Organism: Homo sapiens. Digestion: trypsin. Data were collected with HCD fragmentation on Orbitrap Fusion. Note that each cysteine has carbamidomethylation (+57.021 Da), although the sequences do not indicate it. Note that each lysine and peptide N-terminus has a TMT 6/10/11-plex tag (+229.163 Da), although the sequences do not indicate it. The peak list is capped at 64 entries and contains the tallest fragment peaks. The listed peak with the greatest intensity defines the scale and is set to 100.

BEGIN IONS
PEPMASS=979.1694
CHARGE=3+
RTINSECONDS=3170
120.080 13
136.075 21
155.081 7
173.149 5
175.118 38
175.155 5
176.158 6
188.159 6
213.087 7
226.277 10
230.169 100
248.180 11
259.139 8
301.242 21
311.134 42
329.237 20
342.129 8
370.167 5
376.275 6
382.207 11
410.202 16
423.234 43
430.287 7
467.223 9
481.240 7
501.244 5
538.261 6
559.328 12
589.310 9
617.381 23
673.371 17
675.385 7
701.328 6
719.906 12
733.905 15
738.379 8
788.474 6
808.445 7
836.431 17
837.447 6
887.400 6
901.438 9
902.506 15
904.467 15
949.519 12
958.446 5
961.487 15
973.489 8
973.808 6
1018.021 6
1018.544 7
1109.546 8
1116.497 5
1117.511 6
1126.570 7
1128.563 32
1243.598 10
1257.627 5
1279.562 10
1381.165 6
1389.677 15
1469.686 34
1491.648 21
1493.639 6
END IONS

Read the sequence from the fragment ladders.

The precursor has m/z 979.1694 and charge 3+, which gives a neutral mass of 2934.486 Da.

The y series is read from the C-terminus and starts from water plus a proton (19.018):
y1 175.118: +156.100 = R
y3 423.234: +248.116 = perhaps F + T (order unknown)
y4 538.261: +115.027 = D
y6 738.379: +200.118 = perhaps L/I + S, or T + V (order unknown)
y7 901.438: +163.059 = Y
y9 1128.563: +227.125 = perhaps A + R, or L/I + N, or Q + V (order unknown)
y10 1243.598: +115.035 = D
y12 1469.686: +226.088 = perhaps E + P (order unknown)
Last y ion to MH+: 1465.81 = a gap, left open

b ions: N-terminus first, starting mass one proton (1.007):
b1 329.237: +328.230 = V with the terminal +229.16
b2 430.287: +101.050 = T
b3 559.328: +129.041 = E
b4 673.371: +114.043 = N
b5 836.431: +163.060 = Y
b6 949.519: +113.088 = L/I
b7 1109.546: +160.027 = C(+57.02)

Across the two ladders, b 1109.546 to the complement of y 1469.686: 357.27 = K(+229.16)

That gives VTENYLCK{226.088}D{227.125}Y{200.118}D{248.116}R; these steps do not settle the rest. L is written for L/I.

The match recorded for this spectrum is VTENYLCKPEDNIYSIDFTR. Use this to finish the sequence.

PE weighs 226.095, for the gap of 226.088.
NI weighs 227.127, for the gap of 227.125.
SI weighs 200.116, for the gap of 200.118.
FT weighs 248.116, for the gap of 248.116.
Peptide mass: 2934.484 Da (calculated).

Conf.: 99%
Labelled peaks:
230.169 → tag ion
423.234 → y3
175.118 → y1
1469.686 → y12
1128.563 → y9
136.075 → Y immonium
301.242 → a1
329.237 → b1
673.371 → b4
836.431 → b5
961.487 → b12 2+
733.905 → b8 2+
904.467 → b11 2+
120.080 → F immonium
559.328 → b3
949.519 → b6
1243.598 → y10
901.438 → y7
973.489 → precursor-NH3 3+
259.139 → y2-NH3
1109.546 → b7
738.379 → y6
342.129 → int. PED
430.287 → b2
1018.021 → b13 2+
538.261 → y4